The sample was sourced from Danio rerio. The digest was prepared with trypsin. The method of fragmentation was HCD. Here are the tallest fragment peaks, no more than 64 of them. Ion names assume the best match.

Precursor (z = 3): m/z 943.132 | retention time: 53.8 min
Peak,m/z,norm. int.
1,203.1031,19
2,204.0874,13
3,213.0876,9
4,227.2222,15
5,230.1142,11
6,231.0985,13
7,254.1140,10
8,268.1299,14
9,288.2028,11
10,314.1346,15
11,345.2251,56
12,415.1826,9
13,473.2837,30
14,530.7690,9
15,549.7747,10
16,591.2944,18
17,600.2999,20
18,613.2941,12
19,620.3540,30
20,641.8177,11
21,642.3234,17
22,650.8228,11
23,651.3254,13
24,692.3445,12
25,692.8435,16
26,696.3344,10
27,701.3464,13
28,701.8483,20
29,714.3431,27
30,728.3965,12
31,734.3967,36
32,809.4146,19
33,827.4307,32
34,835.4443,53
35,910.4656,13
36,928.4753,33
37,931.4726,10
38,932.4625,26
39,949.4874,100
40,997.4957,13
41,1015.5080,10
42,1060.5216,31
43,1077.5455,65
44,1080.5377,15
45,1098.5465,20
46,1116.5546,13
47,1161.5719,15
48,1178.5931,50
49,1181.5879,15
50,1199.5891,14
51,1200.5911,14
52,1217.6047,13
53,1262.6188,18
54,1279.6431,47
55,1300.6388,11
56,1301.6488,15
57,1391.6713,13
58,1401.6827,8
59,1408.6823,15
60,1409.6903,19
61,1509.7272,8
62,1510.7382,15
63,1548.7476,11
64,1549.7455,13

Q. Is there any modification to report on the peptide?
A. No, there is none to report.

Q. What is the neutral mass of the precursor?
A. Subtract 1.00728 from the m/z and multiply the result by 3: 2826.374 Da.

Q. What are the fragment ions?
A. y8 949.4874 | y9 1077.5455 | y3 345.2251 | y7 835.4443 | y10 1178.5931 | y11 1279.6431 | y6 734.3967 | b9 928.4753 | b8 827.4307 | y9-NH3 1060.5216 | y4 473.2837 | y5 620.3540 | b7 714.3431 | y8-NH3 932.4625 | b11-H2O 1098.5465 | b14-H2O++ M+1 701.8483 | b12-H2O++ 600.2999 | y12 M+1 1409.6903 | internal-TT 203.1031 | b8-H2O 809.4146 | y11-NH3 1262.6188 | y12 1408.6823 | y13 M+1 1510.7382 | y10-NH3 1161.5719 | b13-H2O M+1 1301.6488 | b12-H2O M+1 1200.5911 | b12-H2O 1199.5891 | internal-TE 231.0985 | b15 M+1 1549.7455 | b9-H2O 910.4656 | b10-H2O 997.4957 | b11 1116.5546 | b12 1217.6047 | b14-H2O++ 701.3464 | b13-H2O++ M+1 651.3254 | b6 613.2941 | b13-H2O 1300.6388 | y2 288.2028 | b15 1548.7476 | internal-TQ 230.1142 | b13-H2O++ 650.8228 | b10 1015.5080 | b7-H2O 696.3344 | y8-H2O 931.4726 | b11-H2O++ 549.7747 | internal-TE-H2O 213.0876 | b14-H2O 1401.6827 | y13 1509.7272

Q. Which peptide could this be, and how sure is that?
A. SVTSTHTITSTTTTETTQNTNFQGIR (confidence 99%)